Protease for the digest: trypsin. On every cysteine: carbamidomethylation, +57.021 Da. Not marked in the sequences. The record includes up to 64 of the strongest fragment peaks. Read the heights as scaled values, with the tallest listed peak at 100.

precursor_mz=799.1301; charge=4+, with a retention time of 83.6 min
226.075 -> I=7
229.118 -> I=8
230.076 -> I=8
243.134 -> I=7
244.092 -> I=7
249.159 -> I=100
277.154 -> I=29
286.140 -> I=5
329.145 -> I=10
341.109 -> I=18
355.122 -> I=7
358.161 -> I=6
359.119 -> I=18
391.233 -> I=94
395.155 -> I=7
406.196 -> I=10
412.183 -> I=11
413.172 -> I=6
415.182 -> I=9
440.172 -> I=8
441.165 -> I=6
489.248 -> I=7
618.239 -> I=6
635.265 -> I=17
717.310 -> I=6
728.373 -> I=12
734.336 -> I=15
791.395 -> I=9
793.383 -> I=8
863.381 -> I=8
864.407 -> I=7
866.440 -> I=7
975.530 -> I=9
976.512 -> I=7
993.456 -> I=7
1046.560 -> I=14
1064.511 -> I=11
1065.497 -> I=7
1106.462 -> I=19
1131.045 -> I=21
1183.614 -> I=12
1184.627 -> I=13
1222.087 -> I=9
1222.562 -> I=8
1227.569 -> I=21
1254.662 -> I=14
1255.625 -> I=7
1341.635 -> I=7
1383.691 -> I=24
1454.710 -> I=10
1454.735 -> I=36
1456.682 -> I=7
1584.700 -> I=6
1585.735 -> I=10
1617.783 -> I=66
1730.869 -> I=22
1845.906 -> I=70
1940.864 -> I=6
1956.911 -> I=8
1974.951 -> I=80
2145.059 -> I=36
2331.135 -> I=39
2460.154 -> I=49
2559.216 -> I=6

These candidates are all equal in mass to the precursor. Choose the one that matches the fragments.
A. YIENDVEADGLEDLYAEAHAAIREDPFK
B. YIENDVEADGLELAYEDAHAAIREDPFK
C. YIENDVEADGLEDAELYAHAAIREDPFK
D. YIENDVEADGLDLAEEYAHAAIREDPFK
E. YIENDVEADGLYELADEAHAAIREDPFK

A. Looking at matched b and y ions, we get 22 for A, 18 for B, 19 for C, 17 for D and 18 for E.

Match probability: 0.99
Interpreted peaks:
| m/z | ion |
|---|---|
| 249.159 | a2 |
| 391.233 | y3 |
| 1974.951 | y17 |
| 1845.906 | y16 |
| 1617.783 | y14 |
| 2460.154 | y22 |
| 2331.135 | y21 |
| 2145.059 | y19 |
| 1454.735 | y13 |
| 277.154 | b2 |
| 1383.691 | y12 |
| 1730.869 | y15 |
| 1106.462 | b10 |
| 341.109 | int(END-H2O) |
| 359.119 | int(END) |
| 635.265 | b5 |
| 734.336 | b6 |
| 1254.662 | y11 |
| 1046.560 | y9 |
| 1183.614 | y10 |
| 1064.511 | y19-NH3^2 |
| 329.145 | int(NDV) |
| 406.196 | b3 |
| 975.530 | y8 |
| 1222.087 | y22-NH3^2 |
| 791.395 | y6 |
| 415.182 | int(DVEA) |
| 229.118 | int(VE) |
| 1956.911 | y17-H2O |
| 863.381 | b7 |
| 230.076 | int(ND) |
| 244.092 | int(EN) |
| 243.134 | int(IE) |
| 717.310 | b6-NH3 |
| 2559.216 | b23 |
| 358.161 | int(LED) |
| 618.239 | b5-NH3 |
| 286.140 | int(DGL) |